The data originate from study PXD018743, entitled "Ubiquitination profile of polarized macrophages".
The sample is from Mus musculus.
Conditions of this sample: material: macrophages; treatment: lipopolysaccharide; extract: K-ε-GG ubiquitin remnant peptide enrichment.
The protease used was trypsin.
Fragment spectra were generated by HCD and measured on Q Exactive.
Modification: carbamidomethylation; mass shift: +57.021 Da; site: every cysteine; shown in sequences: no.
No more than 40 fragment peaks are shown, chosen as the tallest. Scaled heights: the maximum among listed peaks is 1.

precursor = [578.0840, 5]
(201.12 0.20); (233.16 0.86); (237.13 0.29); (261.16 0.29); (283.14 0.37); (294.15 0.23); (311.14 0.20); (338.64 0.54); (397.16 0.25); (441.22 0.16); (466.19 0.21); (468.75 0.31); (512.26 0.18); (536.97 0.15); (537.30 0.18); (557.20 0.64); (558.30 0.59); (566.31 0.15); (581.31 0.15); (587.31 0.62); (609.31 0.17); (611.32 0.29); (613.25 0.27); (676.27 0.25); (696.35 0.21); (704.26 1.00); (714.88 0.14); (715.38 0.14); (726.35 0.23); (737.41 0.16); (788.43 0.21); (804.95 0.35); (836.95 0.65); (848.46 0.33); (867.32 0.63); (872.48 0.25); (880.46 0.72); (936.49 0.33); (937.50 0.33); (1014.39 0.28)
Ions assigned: 704.26 b(5)+ | 233.16 internal FI-CO | 880.46 y(16)++ | 836.95 y(15)++ | 557.20 b(4)+ | 867.32 b(6)+ | 587.31 y(16)+++ | 558.30 y(15)+++ | 283.14 internal FY-CO | 804.95 y(15)-CH4SO++ | 848.46 y(16)-CH4SO++ | 937.50 y(8)+ iso1 | 936.49 y(8)+ | 468.75 y(8)++ | 237.13 b(2)+ | 611.32 y(5)+ | 261.16 internal FI | 1014.39 b(7)+ | 676.27 a(5)+ | 397.16 b(3)+ | 726.35 y(6)+ | 294.15 y(2)+ | 788.43 y(14)++ | 201.12 internal IS | 311.14 internal FY | 512.26 y(4)+ | 609.31 internal PFGHGL | 441.22 y(3)+ | 715.38 y(13)++ iso1 | 714.88 y(13)++
Hits:
1. VHCCFYFISPFGHGLKPLDVAFM[Oxidation]K (very high)
Mass error: -0.7 ppm; Share of listed intensity explained: 83%; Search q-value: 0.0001; Measured neutral mass: 2885.384 Da; Residues whose order the peaks leave open: V1-H2, G12-K16, P17-L18, M23-K24